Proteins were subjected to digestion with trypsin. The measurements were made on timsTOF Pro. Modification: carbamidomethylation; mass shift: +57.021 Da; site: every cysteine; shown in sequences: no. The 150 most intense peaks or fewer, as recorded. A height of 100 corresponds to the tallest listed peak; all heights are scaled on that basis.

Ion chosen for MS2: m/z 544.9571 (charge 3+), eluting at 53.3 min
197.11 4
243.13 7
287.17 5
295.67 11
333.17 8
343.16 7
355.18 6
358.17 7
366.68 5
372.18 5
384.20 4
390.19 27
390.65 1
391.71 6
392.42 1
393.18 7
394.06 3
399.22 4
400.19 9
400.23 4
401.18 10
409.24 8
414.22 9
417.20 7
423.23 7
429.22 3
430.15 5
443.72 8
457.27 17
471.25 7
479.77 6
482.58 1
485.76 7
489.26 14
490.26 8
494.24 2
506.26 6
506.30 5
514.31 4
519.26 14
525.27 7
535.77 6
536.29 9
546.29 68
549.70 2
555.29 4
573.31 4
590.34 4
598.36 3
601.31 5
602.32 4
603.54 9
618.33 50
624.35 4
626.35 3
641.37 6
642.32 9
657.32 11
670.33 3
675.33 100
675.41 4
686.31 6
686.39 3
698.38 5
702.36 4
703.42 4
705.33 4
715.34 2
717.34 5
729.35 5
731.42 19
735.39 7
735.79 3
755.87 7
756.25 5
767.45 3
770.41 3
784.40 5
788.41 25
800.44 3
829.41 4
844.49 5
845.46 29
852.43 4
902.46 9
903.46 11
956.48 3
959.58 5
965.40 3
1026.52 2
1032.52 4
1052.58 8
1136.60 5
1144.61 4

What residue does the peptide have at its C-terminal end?
Lysine, i.e. K.

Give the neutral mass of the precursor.
1631.849 Da, from (m/z − 1.00728) × 3.

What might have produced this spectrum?
1. FGKGEVINLEGVGADK 99%

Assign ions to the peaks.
[(675.33, "y7"), (618.33, "b6"), (845.46, "b8"), (390.19, "y4"), (788.41, "y8"), (731.42, "b7"), (489.26, "y5"), (519.26, "b5"), (657.32, "y7-H2O"), (902.46, "y9"), (414.22, "b8-H2O^2+"), (642.32, "b13-NH3^2+"), (333.17, "y3"), (490.26, "y5 13C"), (423.23, "b8^2+"), (471.25, "y5-H2O"), (243.13, "int LE"), (479.77, "b9^2+"), (535.77, "b10-NH3^2+"), (372.18, "y4-H2O"), (1144.61, "b11"), (770.41, "y8-H2O")]

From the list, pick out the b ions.
b5, b6, b7, b8, b9 and b11.